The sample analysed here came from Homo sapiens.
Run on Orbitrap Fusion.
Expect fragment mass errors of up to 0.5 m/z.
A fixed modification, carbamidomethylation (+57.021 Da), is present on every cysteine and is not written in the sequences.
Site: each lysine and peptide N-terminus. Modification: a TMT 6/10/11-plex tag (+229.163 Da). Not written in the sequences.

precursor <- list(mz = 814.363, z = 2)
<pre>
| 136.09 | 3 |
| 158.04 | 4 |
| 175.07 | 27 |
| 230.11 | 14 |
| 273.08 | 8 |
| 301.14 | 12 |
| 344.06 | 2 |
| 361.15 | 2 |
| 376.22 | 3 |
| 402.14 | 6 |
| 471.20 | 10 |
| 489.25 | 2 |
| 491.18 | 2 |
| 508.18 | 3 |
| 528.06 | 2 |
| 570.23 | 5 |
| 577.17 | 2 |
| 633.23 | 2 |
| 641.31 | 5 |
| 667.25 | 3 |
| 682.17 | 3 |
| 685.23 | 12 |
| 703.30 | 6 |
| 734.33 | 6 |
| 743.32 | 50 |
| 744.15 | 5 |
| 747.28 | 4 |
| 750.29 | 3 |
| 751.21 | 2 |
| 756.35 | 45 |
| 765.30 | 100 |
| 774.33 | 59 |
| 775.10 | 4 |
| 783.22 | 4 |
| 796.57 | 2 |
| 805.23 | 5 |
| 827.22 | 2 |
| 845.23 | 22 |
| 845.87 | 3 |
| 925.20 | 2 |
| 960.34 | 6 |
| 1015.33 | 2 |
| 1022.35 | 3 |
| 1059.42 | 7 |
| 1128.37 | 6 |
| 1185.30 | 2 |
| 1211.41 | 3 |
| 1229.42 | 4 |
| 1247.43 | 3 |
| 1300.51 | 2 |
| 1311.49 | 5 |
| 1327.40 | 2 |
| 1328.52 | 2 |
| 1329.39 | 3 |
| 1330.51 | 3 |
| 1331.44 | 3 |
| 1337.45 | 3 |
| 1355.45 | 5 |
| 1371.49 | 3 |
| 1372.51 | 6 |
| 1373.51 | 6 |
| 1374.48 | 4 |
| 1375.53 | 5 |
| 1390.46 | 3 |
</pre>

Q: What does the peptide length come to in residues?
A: Residue count: 12.

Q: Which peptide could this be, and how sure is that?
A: ATS(ph)VDYSSFADR
Match probability: 98%
Lower-ranked matches: none in contention

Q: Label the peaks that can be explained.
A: 765.30 is precursor-H3PO4++ | 175.07 is y1 | 845.23 is y7 | 685.23 is b5-H3PO4 | 301.14 is b1 | 471.20 is b3-H3PO4 | 273.08 is y2-NH3 or a1 | 1059.42 is y9 | 960.34 is y8 | 402.14 is b2 | 1128.37 is y10-H3PO4 | 1355.45 is b11-H3PO4 | 570.23 is b4-H3PO4 | 783.22 is b5 | 1229.42 is y11-H3PO4 | 158.04 is y1-NH3 | 136.09 is immonium Y | 508.18 is y4 | 682.17 is y6 | 1022.35 is b8-H3PO4 | 827.22 is y7-H2O | 1327.40 is y11 | 361.15 is y3 | 344.06 is y3-NH3 | 491.18 is y4-NH3 | 1328.52 is y11 iso1 | 577.17 is y5-H2O | 1015.33 is b7-H2O

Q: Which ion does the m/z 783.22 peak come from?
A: The ion at m/z 783.22 is b5, corresponding to the first 5 residues (ATSVD), charge 1+.

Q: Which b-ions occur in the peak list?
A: b1, b2 and b5.

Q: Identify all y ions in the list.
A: y1, y3, y4, y6, y7, y8, y9 and y11.